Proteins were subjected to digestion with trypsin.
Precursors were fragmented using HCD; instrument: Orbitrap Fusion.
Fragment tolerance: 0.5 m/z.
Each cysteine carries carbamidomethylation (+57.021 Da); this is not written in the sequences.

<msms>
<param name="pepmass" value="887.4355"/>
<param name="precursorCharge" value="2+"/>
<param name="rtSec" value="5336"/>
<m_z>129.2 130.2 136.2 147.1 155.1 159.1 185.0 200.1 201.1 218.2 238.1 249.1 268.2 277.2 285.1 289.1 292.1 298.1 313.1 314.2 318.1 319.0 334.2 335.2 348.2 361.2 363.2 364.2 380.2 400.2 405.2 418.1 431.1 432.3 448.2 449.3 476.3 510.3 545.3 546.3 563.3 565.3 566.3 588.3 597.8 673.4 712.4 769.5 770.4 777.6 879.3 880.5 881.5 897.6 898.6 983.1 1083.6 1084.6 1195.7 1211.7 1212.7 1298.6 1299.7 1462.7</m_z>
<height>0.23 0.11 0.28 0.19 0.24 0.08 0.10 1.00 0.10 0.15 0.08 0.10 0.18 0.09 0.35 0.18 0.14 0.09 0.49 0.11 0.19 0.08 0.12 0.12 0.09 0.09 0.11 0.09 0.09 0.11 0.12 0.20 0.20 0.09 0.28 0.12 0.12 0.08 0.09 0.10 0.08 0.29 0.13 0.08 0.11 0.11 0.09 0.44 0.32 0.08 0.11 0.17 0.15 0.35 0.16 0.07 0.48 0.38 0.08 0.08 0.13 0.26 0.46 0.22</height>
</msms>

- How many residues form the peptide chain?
  16 residues.

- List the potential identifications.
  GAALYSQWQGFFEAAK
Reliability: confident
Other possibilities: -

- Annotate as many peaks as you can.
  129.2 = b2, 136.2 = Y immonium, 147.1 = y1, 159.1 = W immonium, 200.1 = b3, 218.2 = y2, 285.1 = a4, 289.1 = y3, 313.1 = b4, 400.2 = y4-18, 418.1 = y4, 448.2 = a5, 476.3 = b5, 545.3 = b6-18, 563.3 = b6, 565.3 = y5, 566.3 = y5 M+1, 673.4 = b7-18, 712.4 = y6, 769.5 = y7, 880.5 = y8-17, 897.6 = y8, 898.6 = y8 M+1, 1083.6 = y9, 1084.6 = y9 M+1, 1211.7 = y10, 1298.6 = y11

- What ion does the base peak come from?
  That peak, m/z 200.1, is b3: the first 3 residues (GAA), charge 1+.

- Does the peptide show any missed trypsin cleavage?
  The peptide contains none.